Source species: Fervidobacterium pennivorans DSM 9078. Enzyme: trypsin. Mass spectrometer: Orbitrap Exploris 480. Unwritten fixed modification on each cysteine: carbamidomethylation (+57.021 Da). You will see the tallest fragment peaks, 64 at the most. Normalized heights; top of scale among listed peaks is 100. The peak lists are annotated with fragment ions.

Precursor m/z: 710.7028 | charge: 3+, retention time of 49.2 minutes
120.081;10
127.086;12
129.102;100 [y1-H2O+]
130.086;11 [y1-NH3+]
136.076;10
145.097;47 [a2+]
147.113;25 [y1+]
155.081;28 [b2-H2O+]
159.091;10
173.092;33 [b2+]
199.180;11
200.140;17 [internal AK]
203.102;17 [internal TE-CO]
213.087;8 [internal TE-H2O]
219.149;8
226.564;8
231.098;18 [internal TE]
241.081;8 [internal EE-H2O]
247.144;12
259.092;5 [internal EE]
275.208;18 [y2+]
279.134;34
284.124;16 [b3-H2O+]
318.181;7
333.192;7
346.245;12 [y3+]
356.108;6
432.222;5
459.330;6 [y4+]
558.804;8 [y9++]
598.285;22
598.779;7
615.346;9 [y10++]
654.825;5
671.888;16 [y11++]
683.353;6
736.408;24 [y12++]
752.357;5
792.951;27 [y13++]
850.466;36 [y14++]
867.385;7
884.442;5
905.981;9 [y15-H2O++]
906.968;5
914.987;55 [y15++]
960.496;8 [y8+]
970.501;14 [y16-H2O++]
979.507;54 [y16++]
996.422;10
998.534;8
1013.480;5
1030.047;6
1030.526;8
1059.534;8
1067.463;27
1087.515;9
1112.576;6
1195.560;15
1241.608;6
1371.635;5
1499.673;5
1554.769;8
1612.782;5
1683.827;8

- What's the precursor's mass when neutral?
  By the relation M = (m/z − 1.00728) × 3, M is 2129.087 Da.

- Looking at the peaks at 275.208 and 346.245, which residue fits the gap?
  The gap amounts to 71.037; the matching residue is alanine (A) at residue mass 71.037.

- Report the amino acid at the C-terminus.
  Lysine [K].

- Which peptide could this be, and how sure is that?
  ATEEDLEIIRENEEIAKK, secure, 99%

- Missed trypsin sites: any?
  Cleavage did not occur after R10 and K17; the total is 2.

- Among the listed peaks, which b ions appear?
  b2.

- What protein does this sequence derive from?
  PSP1-like protein (Ferpe_0210, H9UA18), residues 70 to 87.